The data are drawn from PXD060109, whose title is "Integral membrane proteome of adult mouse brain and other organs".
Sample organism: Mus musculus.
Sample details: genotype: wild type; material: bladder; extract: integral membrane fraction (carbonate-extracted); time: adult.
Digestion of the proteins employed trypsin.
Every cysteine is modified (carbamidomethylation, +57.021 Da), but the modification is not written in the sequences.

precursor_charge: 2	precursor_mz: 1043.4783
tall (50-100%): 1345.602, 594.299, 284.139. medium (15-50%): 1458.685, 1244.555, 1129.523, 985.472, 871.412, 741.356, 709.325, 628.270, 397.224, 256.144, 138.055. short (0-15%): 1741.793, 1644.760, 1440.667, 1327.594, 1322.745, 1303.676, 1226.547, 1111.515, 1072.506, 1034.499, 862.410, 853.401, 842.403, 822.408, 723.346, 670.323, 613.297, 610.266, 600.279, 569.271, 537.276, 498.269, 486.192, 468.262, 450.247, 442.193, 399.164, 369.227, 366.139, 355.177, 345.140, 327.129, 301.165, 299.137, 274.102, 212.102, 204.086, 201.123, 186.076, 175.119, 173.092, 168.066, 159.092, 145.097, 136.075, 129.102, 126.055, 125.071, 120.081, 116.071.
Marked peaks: 175.119 y1 | 450.247 y4 | 537.276 y5 | 594.299 y6 | 709.325 y7 | 822.408 y8 | 985.472 y9 | 1072.506 y10 | 1129.523 y11 | 1244.555 y12 | 1345.602 y13 | 1458.685 y14 | 1644.760 y15 | 871.412 y16 2+ | 173.092 b2 | 345.140 b4 | 442.193 b5 | 628.270 b6 | 741.356 b7 | 842.403 b8 | 1111.515 y11-H2O | 1226.547 y12-H2O | 1327.594 y13-H2O | 1440.667 y14-H2O | 862.410 y16-H2O 2+ | 212.102 b3-H2O | 327.129 b4-H2O | 610.266 b6-H2O | 723.346 b7-H2O | 145.097 a2 | 600.279 a6 | 256.144 internal-PW-CO | 274.102 internal-TGD | 284.139 internal-PW | 397.224 internal-PWL | 399.164 internal-DPW | 498.269 internal-PWLT | 613.297 internal-PWLTD | 670.323 internal-PWLTDG | 120.081 imm(F) | 136.075 imm(Y) | 159.092 imm(W)
Possible identities: {"ATGDPWLTDGSYLDGSGFAR": 0.99}
Mods: none
Theoretical neutral mass: 2084.9439 Da
Explained intensity: 83%
Measured neutral mass: 2084.942 Da